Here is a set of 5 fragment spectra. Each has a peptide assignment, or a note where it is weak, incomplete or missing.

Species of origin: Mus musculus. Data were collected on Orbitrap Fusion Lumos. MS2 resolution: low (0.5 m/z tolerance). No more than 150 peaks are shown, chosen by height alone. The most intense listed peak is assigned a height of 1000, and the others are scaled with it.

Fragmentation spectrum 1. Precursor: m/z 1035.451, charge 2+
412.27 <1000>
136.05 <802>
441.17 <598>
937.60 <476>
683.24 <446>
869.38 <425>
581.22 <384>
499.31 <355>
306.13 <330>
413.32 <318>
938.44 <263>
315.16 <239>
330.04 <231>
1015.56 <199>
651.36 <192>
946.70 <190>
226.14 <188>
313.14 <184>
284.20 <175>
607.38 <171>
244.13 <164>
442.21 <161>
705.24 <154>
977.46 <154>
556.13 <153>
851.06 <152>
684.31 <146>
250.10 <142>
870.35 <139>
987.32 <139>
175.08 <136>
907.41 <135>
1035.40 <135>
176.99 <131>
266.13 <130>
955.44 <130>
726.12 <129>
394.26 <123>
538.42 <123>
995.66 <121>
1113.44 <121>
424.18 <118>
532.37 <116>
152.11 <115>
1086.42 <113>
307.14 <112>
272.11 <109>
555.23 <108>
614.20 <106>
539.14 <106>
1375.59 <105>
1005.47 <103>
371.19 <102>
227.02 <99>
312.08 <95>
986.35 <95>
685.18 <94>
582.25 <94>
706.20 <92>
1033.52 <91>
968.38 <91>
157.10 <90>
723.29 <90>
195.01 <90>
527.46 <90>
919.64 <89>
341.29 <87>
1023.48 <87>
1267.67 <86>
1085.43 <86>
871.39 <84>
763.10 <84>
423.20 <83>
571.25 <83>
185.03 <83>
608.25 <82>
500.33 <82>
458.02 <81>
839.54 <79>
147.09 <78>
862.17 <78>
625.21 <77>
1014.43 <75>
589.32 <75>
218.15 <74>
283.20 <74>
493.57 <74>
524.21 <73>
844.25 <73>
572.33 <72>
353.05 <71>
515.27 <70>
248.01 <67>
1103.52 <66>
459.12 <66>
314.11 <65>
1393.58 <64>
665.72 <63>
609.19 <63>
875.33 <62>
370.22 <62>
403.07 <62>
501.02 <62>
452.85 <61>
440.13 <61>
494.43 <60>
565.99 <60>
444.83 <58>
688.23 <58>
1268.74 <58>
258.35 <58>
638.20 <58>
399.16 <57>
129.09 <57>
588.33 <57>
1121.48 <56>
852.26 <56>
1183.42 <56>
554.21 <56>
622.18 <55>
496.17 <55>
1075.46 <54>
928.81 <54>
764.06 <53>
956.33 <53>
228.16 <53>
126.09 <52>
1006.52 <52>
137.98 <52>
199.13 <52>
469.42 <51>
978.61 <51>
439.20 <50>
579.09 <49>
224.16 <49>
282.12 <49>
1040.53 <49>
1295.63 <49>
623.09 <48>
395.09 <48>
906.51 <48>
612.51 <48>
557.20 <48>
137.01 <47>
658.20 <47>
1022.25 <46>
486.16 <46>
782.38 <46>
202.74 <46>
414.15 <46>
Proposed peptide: RSSQPS(+79.97)PTT(+79.97)VPASDSPPAK (outside chance) or RSSQPS(+79.97)PT(+79.97)TVPASDSPPAK (outside chance) or RSS(+79.97)QPS(+79.97)PTTVPASDSPPAK (outside chance) or RS(+79.97)SQPS(+79.97)PTTVPASDSPPAK (outside chance)
Fragment ions (best match):
412.27 → y4
441.17 → b4-18
869.38 → y9
499.31 → y5
413.32 → y4 M+1
315.16 → y3
226.14 → b2-18
313.14 → b3-18
244.13 → b2
705.24 → b6-18
556.13 → b5
394.26 → y4-18
614.20 → y6
539.14 → b5-17
986.35 → parent-98^2+
968.38 → y10
723.29 → b6
1085.43 → b9-17
500.33 → y5 M+1
147.09 → y1
625.21 → b6-98
218.15 → y2
1103.52 → b10-98
1183.42 → b10-18
557.20 → b5 M+1

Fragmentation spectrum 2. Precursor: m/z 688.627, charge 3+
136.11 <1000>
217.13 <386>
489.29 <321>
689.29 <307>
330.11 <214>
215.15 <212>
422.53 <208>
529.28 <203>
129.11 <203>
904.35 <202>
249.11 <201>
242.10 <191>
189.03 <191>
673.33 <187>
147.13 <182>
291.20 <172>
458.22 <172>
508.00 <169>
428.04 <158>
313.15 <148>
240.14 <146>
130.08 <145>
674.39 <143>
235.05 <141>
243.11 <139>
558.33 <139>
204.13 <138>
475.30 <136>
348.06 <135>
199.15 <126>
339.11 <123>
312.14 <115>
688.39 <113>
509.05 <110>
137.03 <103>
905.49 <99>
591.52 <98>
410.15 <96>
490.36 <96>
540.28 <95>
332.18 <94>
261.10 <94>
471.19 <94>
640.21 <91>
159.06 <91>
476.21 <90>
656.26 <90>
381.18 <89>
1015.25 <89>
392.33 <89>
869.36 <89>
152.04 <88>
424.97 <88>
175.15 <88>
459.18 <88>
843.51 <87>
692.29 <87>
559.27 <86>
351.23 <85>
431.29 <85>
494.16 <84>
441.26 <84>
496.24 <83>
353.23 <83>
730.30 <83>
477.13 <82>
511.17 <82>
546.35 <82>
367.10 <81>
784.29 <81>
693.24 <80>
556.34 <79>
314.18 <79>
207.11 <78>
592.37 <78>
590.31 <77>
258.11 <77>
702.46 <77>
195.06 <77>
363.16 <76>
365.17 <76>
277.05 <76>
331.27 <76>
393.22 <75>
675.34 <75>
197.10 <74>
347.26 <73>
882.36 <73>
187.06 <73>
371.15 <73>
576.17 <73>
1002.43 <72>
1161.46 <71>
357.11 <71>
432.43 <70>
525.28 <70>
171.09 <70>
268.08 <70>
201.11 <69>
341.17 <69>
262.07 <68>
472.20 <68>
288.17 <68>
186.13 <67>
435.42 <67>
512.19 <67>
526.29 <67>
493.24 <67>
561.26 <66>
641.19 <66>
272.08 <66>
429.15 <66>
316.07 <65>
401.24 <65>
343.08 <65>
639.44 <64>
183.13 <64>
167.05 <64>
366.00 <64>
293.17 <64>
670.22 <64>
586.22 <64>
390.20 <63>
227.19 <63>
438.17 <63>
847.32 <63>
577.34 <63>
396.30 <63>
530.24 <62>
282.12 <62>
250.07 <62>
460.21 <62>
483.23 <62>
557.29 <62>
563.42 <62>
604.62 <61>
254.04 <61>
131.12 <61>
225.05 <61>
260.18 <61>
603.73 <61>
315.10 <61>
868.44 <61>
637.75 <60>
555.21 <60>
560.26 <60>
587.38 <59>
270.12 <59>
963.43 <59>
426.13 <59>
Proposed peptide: SELQAYIEQCQDS(+79.97)PTSGK (secure)
Bonds covered: 12 of 17
Residues whose order the peaks leave open: S1-E2, I7-Q9, C10-D12
Fragment ions:
136.11 → imm. Y
217.13 → b2
489.29 → y5
330.11 → b3
529.28 → b5
129.11 → y1-18
904.35 → y9-98
189.03 → a2
673.33 → y7-98
147.13 → y1
291.20 → y3
458.22 → b4
558.33 → y6-98
204.13 → y2
312.14 → b3-18
905.49 → y9-98 M+1
490.36 → y5 M+1
656.26 → y6
392.33 → y4
692.29 → b6
441.26 → b4-17
1002.43 → y9
1161.46 → y11-98
186.13 → y2-18
401.24 → y8-98^2+
530.24 → b5 M+1

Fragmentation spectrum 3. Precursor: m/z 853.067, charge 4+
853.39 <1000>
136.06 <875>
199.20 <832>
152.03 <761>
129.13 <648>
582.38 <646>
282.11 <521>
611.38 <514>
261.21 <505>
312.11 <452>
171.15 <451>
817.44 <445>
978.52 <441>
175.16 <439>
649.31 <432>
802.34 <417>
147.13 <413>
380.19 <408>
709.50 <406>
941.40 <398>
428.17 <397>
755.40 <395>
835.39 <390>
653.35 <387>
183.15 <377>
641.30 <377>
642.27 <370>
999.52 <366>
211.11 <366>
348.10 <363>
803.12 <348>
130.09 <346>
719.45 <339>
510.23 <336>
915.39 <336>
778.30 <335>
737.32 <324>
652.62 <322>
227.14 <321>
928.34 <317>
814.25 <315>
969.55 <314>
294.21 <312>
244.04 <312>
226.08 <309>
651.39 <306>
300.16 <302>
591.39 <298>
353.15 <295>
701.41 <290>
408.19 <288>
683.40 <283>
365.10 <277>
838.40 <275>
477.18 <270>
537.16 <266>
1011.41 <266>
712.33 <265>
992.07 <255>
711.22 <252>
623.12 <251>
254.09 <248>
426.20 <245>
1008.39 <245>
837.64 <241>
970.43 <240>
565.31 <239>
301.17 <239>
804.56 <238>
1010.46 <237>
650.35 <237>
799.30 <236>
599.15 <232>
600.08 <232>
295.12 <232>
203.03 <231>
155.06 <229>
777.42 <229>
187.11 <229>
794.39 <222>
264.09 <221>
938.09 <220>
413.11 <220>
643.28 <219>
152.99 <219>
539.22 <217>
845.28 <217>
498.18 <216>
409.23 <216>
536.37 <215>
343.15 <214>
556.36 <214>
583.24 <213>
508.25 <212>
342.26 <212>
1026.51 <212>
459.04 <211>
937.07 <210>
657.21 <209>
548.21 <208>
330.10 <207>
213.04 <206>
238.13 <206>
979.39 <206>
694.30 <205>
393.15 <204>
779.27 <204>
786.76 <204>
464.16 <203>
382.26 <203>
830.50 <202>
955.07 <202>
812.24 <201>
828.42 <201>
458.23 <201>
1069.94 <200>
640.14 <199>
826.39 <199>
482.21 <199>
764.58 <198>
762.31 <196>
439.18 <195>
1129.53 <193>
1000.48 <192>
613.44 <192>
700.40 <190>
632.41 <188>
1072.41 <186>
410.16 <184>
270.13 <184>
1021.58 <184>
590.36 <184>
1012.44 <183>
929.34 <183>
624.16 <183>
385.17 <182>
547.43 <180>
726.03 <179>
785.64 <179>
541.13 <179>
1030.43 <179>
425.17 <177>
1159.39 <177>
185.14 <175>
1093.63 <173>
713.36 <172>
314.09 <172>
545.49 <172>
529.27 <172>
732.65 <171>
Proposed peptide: TPTPLMANDSTET(+79.97)S(+79.97)EAGEEEEDHEGDSENK (outside chance) or TPTPLMANDS(+79.97)TETS(+79.97)EAGEEEEDHEGDSENK (outside chance) or TPTPLMANDST(+79.97)ETS(+79.97)EAGEEEEDHEGDSENK (outside chance) or TPTPLMANDS(+79.97)TET(+79.97)SEAGEEEEDHEGDSENK (outside chance)
Fragment ions (best match):
199.20 → b2
129.13 → y1-18
261.21 → y2
171.15 → a2
649.31 → y6
147.13 → y1
941.40 → b9
641.30 → b6
510.23 → b5
915.39 → y8
778.30 → y7
300.16 → b3
477.18 → y4
712.33 → b7
1010.46 → b10-18
650.35 → y6 M+1
779.27 → y7 M+1
826.39 → b8
1129.53 → b11
1030.43 → y9
1159.39 → y10

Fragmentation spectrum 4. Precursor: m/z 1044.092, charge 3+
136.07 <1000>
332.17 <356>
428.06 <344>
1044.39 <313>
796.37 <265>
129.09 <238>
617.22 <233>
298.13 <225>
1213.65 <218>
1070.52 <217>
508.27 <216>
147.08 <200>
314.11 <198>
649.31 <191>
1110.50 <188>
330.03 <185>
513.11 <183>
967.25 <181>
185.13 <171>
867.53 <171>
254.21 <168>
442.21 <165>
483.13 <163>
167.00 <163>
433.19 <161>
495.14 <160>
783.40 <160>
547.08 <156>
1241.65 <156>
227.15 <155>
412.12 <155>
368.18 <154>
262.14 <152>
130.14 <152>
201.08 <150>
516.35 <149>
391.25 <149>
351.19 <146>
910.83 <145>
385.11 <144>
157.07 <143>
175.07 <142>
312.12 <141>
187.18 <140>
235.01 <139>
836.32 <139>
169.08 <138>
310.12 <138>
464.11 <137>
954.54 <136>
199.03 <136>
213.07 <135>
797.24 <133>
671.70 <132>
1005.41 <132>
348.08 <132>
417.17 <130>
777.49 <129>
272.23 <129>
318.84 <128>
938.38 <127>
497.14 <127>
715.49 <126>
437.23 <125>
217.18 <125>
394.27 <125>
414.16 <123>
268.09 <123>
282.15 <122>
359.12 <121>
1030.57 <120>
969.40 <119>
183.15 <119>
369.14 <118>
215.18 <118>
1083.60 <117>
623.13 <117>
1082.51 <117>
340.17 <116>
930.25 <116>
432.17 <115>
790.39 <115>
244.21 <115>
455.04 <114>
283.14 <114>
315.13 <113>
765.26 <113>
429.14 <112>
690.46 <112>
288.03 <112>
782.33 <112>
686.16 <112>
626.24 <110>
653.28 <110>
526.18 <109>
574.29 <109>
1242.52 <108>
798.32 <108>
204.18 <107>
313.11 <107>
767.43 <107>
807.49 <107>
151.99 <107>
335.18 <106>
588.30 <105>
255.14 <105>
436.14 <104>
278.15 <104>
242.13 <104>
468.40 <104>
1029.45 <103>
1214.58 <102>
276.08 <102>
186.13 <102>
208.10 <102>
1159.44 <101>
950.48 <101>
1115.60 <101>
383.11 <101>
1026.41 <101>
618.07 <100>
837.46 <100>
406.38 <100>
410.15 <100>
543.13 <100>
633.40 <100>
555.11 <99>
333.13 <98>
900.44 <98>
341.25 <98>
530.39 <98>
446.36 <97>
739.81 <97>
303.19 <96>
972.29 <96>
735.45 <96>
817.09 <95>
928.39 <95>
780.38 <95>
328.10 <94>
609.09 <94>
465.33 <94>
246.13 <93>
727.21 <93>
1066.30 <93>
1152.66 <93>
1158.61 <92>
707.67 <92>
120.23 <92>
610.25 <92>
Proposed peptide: RPPSQSLTSSSLSS(+79.97)PDIFDS(+79.97)PS(+79.97)PEEDK (uncertain) or RPPSQSLTSSSLS(+79.97)S(+79.97)PDIFDSPS(+79.97)PEEDK (outside chance) or RPPSQSLTSSSLS(+79.97)SPDIFDS(+79.97)PS(+79.97)PEEDK (outside chance) or RPPSQSLTSS(+79.97)SLSS(+79.97)PDIFDSPS(+79.97)PEEDK (outside chance)
Fragment ions (best match):
129.09 → a1 or y1-18
617.22 → y5
147.08 → y1
867.53 → b8
254.21 → b2
783.40 → y7-98
1241.65 → b12
262.14 → y2
391.25 → y3
351.19 → b3
954.54 → b9
653.28 → b6
1242.52 → b12 M+1
618.07 → y5 M+1
120.23 → imm. F

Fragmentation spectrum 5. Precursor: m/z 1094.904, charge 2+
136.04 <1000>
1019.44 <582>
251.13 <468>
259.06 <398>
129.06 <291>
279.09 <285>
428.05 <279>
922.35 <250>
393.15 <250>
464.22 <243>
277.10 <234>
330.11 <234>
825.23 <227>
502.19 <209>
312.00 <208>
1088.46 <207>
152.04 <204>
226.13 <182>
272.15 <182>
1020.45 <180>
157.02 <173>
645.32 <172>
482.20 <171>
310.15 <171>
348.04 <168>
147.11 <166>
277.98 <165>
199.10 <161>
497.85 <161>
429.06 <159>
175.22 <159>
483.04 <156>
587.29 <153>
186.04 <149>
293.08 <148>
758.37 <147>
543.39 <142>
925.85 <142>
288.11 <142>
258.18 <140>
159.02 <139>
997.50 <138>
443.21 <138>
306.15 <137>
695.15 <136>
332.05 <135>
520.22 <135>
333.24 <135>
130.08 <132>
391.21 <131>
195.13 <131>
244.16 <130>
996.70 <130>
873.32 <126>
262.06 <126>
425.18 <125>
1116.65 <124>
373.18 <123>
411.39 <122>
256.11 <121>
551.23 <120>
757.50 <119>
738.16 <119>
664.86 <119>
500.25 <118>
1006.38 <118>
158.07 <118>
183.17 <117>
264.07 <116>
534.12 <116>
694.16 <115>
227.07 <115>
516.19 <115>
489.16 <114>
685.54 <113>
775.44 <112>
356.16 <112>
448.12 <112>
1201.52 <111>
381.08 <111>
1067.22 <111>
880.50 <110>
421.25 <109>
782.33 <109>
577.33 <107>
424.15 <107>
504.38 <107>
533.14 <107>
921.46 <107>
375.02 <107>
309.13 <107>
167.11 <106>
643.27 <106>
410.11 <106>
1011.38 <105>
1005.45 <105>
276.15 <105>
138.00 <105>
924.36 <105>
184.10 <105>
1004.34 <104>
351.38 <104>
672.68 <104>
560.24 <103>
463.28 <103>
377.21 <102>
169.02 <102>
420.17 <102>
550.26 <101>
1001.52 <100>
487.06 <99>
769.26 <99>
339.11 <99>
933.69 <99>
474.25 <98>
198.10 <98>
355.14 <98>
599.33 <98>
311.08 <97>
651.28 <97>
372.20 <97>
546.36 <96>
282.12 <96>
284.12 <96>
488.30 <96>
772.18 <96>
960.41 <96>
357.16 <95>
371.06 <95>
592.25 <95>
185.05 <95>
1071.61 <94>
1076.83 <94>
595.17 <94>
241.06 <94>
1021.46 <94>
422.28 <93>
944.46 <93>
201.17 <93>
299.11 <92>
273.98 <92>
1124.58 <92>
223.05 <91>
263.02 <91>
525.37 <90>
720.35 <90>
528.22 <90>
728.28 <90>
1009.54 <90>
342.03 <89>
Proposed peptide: DYNASAS(+79.97)TIS(+79.97)PPSSMEEDK (uncertain) or DYNASAST(+79.97)IS(+79.97)PPSSMEEDK (outside chance) or DYNASAS(+79.97)T(+79.97)ISPPSSMEEDK (outside chance)
Fragment ions (best match):
136.04 → imm. Y
1019.44 → y9
251.13 → a2
129.06 → y1-18
279.09 → b2
922.35 → y8
393.15 → b3
464.22 → b4
825.23 → y7
1088.46 → y10-98
1020.45 → y9 M+1
147.11 → y1
520.22 → y4
391.21 → y3
244.16 → y2-18
873.32 → b8-17
262.06 → y2
373.18 → y3-18
551.23 → b5
1201.52 → y11-98
651.28 → y5
772.18 → b7-17